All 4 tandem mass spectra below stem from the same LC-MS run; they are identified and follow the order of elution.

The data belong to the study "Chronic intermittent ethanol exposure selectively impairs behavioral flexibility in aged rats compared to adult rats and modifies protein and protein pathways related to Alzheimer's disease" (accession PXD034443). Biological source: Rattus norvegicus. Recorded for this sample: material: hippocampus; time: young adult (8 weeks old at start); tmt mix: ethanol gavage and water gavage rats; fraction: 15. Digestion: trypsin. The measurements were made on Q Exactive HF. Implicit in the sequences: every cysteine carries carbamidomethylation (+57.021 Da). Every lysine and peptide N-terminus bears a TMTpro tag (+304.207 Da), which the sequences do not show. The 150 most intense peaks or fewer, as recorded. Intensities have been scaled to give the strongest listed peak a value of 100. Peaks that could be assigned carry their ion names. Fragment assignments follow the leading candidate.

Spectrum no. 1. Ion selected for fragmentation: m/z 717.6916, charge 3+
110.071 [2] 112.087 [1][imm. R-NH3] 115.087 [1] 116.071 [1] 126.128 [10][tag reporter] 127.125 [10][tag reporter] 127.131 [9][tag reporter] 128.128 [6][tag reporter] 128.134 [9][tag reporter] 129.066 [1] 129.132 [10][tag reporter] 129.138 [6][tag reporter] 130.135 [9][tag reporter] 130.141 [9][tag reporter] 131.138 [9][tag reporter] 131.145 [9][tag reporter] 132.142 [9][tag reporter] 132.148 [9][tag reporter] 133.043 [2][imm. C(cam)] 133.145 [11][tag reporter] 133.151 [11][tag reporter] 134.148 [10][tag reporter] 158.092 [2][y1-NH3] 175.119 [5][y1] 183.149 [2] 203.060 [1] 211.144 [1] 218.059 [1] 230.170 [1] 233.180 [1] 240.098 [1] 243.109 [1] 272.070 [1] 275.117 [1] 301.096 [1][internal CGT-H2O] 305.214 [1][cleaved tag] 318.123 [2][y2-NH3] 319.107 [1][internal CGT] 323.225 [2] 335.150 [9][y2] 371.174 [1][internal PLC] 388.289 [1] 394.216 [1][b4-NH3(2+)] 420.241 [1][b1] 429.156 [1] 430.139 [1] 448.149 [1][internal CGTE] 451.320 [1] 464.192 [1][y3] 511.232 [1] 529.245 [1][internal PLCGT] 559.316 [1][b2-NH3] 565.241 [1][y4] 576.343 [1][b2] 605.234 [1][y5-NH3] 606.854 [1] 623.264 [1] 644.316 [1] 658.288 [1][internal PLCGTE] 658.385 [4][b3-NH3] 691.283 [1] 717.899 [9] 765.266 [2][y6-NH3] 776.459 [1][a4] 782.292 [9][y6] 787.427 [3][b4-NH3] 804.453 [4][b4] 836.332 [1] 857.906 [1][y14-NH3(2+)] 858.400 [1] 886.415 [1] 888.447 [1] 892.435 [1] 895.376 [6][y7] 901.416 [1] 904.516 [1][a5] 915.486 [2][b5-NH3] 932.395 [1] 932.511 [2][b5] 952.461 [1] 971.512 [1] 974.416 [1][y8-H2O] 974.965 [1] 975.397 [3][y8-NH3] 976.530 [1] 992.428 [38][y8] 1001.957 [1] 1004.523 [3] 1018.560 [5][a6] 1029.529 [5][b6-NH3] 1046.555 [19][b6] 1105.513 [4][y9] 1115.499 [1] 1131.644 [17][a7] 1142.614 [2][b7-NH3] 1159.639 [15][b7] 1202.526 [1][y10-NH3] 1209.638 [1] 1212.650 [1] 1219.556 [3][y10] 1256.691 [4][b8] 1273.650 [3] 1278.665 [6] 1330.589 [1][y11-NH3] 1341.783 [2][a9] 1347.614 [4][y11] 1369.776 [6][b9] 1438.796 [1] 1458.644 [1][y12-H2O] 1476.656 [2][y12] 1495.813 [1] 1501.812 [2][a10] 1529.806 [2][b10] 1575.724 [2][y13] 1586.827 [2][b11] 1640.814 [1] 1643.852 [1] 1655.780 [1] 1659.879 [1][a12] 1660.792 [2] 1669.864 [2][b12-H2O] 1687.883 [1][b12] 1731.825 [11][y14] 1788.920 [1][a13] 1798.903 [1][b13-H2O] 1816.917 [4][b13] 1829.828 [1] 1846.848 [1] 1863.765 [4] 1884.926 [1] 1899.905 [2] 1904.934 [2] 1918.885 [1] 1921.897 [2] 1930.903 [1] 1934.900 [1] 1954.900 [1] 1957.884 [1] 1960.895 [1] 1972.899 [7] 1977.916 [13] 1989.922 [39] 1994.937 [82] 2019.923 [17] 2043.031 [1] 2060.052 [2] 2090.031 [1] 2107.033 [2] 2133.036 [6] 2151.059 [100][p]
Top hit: DRVEQNLPLCGTECR
Confidence: 0.99

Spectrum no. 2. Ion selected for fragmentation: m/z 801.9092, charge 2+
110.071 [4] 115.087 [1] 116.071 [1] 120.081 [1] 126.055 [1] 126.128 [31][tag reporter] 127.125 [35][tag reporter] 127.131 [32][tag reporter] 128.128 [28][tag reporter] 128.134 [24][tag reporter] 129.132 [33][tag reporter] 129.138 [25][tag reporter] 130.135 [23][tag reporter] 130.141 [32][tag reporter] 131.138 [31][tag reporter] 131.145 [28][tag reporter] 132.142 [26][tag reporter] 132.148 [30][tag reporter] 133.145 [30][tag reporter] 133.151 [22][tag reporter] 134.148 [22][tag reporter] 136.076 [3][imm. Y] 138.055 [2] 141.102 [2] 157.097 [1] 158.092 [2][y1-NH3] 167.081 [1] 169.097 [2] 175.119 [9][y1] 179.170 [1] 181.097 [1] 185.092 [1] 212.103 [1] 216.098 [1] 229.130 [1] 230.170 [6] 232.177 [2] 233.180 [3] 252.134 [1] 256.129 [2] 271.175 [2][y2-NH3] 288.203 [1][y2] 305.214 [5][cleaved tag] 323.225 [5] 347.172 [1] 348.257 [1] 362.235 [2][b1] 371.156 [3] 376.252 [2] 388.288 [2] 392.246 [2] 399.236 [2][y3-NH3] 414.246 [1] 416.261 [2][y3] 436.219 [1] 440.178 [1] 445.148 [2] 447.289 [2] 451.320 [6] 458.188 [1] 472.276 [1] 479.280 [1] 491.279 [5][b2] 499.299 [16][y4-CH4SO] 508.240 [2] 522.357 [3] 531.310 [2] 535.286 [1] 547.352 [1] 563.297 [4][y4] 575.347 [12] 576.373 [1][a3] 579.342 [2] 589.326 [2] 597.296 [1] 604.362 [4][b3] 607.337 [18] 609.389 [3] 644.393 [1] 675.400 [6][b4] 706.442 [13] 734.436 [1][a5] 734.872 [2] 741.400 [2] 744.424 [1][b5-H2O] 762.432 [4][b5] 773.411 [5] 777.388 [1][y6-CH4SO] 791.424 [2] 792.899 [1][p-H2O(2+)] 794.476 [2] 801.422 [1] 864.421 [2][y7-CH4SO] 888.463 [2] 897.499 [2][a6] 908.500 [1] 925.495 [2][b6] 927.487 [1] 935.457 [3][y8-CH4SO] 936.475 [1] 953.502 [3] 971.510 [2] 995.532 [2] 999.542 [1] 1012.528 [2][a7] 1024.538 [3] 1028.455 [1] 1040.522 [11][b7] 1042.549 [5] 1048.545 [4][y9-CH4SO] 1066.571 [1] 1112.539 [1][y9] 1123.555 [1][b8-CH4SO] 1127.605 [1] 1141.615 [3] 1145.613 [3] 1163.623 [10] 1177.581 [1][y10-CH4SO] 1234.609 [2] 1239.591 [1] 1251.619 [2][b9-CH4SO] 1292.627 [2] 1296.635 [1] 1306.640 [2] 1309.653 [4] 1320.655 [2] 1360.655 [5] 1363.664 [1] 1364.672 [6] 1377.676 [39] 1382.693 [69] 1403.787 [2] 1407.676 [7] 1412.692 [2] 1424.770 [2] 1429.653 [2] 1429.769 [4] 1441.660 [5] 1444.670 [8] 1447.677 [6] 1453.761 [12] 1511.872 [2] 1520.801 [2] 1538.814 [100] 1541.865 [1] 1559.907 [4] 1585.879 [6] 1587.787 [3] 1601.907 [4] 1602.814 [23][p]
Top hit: GELASYDM[+15.9949]QLR
Confidence: 0.90

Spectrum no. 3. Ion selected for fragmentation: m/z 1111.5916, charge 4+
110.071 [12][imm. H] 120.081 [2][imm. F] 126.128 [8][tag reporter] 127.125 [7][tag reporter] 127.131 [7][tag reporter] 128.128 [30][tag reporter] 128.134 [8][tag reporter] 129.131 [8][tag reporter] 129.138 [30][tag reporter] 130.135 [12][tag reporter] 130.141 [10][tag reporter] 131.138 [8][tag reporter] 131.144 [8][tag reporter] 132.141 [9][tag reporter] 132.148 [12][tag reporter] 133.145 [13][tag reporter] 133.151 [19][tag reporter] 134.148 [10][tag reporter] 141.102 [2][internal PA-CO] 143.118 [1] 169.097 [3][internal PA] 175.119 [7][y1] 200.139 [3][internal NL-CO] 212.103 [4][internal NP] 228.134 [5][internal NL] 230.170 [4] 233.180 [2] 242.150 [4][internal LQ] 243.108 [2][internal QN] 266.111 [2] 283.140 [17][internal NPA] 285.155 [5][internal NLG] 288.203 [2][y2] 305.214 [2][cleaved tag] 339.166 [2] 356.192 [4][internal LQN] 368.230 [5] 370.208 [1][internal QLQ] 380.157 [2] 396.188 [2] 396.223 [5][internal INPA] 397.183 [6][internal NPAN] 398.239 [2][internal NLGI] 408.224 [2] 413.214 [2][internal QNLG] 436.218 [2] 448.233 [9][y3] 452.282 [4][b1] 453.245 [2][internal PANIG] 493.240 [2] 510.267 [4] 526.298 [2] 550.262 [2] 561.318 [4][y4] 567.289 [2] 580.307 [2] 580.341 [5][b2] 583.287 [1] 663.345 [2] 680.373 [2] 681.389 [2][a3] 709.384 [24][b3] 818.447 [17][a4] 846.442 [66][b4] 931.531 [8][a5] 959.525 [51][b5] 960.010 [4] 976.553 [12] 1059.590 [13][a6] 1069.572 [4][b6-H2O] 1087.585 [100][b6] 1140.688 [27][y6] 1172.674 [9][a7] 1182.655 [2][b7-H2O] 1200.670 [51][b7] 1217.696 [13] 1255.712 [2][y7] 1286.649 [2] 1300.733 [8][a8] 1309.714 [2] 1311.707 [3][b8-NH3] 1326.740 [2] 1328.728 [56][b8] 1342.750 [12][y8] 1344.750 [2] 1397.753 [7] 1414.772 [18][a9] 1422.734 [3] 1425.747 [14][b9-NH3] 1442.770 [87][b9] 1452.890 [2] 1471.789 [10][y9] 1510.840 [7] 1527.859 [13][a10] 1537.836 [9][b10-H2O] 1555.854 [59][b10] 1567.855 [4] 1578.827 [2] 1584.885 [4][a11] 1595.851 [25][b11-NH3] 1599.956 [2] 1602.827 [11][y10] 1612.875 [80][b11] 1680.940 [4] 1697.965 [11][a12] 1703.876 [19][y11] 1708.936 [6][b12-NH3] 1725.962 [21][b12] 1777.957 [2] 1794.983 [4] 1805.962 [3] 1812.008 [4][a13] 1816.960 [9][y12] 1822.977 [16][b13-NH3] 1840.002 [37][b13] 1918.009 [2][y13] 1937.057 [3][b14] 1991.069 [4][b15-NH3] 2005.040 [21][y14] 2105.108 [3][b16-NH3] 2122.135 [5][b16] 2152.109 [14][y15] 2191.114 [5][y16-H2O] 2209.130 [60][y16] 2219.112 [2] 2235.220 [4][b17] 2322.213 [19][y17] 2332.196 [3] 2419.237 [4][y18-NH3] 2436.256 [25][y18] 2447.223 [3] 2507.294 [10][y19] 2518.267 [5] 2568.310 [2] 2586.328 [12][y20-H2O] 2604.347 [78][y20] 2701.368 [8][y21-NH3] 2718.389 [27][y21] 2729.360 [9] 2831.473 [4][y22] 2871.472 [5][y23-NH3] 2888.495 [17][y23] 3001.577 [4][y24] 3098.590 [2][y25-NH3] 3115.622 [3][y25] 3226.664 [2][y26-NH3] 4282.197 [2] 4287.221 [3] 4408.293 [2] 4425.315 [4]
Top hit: FQEHLQLQNLGINPANIGFSTLTMESDKFICIR
Confidence: 0.99

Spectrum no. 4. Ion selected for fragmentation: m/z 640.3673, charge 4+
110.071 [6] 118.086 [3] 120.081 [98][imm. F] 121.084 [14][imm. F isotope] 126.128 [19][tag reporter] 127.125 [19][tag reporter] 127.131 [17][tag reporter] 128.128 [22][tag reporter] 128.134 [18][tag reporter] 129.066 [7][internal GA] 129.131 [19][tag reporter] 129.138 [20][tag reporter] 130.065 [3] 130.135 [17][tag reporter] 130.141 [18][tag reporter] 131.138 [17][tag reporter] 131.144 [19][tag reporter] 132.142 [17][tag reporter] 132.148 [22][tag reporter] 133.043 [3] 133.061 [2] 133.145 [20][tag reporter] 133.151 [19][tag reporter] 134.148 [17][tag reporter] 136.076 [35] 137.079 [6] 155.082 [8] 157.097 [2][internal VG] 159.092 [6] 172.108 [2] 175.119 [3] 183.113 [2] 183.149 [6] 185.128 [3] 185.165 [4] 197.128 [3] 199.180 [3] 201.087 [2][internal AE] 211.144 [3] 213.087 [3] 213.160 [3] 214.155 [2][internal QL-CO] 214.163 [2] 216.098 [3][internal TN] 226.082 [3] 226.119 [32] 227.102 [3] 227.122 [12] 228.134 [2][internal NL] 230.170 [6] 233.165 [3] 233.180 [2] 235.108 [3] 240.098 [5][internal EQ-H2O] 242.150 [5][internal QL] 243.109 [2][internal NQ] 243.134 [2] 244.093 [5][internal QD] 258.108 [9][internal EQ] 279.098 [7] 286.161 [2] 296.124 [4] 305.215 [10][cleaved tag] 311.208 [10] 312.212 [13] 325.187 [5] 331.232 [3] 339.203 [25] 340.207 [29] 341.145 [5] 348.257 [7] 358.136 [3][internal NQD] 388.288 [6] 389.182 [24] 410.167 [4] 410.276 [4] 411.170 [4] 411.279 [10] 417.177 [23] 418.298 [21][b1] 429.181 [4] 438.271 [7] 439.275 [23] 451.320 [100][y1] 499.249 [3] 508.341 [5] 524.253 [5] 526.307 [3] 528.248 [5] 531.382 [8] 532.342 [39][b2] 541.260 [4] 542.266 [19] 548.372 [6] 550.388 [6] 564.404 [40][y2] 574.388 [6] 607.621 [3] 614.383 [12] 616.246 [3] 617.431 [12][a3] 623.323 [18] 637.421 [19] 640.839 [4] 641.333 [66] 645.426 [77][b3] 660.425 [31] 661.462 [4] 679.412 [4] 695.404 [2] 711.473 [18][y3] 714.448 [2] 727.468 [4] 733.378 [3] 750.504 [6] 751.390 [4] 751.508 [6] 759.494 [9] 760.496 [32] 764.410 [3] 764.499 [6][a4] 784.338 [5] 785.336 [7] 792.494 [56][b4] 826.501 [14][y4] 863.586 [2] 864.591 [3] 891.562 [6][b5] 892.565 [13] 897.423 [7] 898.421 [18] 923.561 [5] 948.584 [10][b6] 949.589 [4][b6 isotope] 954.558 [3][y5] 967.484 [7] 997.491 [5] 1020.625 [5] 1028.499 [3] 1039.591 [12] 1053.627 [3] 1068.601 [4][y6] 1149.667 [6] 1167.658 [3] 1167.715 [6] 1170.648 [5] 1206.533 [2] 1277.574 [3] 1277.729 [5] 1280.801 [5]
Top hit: INLFVGAEQLTNQDFLK
Confidence: 0.99